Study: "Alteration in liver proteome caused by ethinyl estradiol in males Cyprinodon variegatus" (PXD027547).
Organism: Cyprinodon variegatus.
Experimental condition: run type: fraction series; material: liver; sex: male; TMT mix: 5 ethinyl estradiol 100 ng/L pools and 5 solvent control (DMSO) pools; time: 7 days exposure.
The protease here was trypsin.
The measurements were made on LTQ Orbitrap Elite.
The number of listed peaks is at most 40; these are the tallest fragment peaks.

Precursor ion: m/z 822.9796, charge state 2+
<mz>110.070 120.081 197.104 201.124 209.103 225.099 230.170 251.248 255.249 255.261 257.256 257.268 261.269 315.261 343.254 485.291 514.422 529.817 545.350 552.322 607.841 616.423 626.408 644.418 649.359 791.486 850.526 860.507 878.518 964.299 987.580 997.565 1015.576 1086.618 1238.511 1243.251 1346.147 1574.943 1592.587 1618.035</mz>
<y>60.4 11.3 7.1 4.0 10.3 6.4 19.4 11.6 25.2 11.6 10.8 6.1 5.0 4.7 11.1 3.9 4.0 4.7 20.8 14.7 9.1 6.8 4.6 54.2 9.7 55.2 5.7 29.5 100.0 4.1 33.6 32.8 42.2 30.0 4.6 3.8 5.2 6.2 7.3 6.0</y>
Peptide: [TMT6plex]-ITTVFSHAQTVVL [0.99]
Formula: C73[13C]4H126N17[15N]O21
Mass error: -0.2 ppm
Observed mass: 1643.945 Da
Termini: one end was not made by the enzyme
Residues the ladder does not order: T10-L13
Annotated peaks: 343.254 [b1], 545.350 [b3], 644.418 [b4], 791.486 [b5], 878.518 [b6], 1015.576 [b7], 1086.618 [b8], 607.841 [b9++], 626.408 [b4-H2O], 860.507 [b6-H2O], 997.565 [b7-H2O], 649.359 [b10-H2O++], 315.261 [a1], 616.423 [a4], 850.526 [a6], 987.580 [a7], 197.104 [int SH-CO], 201.124 [int TV], 209.103 [int HA], 225.099 [int SH], 110.070 [imm H], 120.081 [imm F], 230.170 [tag ion]